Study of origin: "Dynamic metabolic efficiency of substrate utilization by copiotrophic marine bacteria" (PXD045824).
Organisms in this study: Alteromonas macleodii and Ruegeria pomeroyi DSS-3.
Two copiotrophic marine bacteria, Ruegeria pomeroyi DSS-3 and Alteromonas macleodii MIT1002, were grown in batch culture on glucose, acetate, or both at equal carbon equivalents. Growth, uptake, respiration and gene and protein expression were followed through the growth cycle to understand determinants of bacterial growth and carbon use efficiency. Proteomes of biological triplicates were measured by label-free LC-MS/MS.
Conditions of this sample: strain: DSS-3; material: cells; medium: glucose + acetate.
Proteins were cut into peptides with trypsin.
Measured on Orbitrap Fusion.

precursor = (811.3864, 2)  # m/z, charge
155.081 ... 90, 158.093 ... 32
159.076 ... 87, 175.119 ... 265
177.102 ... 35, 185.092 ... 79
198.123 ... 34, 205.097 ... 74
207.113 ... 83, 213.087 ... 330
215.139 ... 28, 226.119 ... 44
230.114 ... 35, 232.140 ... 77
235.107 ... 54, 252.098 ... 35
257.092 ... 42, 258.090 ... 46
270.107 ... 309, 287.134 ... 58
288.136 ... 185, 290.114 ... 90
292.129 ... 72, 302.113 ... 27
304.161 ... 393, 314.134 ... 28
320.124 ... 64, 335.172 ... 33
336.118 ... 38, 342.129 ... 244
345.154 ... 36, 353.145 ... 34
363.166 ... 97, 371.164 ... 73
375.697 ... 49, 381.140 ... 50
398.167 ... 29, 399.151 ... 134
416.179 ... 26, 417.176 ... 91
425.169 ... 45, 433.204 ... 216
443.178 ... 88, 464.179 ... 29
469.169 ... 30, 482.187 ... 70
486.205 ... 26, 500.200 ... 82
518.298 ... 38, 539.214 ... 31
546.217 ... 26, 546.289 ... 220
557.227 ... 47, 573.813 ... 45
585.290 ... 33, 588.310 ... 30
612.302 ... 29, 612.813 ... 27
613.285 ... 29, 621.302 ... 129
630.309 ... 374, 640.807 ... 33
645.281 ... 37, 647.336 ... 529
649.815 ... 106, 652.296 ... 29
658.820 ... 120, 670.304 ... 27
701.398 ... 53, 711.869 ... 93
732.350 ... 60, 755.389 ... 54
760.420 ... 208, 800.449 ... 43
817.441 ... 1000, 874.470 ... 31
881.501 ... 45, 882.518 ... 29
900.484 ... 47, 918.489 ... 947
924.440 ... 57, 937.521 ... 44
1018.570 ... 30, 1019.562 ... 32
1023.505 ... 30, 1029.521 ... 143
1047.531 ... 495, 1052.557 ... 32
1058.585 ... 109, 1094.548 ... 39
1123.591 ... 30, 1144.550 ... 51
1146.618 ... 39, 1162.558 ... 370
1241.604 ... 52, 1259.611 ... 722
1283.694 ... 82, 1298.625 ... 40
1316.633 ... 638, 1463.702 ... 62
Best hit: ASFGPDETGLTLEER
Confidence: confident
Other possibilities: none found
Formula: C69H108N18O27
Monoisotopic mass: 1620.7631 Da
Error: -3.0 ppm
Matched intensity: 81%
Cleavages seen: 13 of 14
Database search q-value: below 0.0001
Organism: Ruegeria pomeroyi
Precursor neutral mass: 1620.758 Da
Matched peaks:
155.081,int(GP)
158.093,y1-NH3
159.076,b2
175.119,y1
177.102,int(FG-CO)
185.092,int(PD-CO)
205.097,int(FG)
207.113,int(SF-CO)
213.087,int(PD)
215.139,int(LT)
235.107,int(SF)
270.107,int(GPD)
287.134,y2-NH3
288.136,b3-H2O
292.129,int(SFG)
304.161,y2
335.172,a4
342.129,int(PDE)
345.154,b4-H2O
363.166,b4
399.151,int(GPDE)
416.179,y3-NH3
417.176,int(FGPD)
433.204,y3
443.178,int(PDET)
500.200,int(PDETG)
546.289,y4
613.285,int(PDETGL)
621.302,y11-H2O++
630.309,y11++
647.336,y5
649.815,y12-H2O++
658.820,y12++
732.350,y13++
760.420,y6
817.441,y7
900.484,y8-H2O
918.489,y8
1029.521,y9-H2O
1047.531,y9
1144.550,y10-H2O
1162.558,y10
1241.604,y11-H2O
1259.611,y11
1298.625,y12-H2O
1316.633,y12
1463.702,y13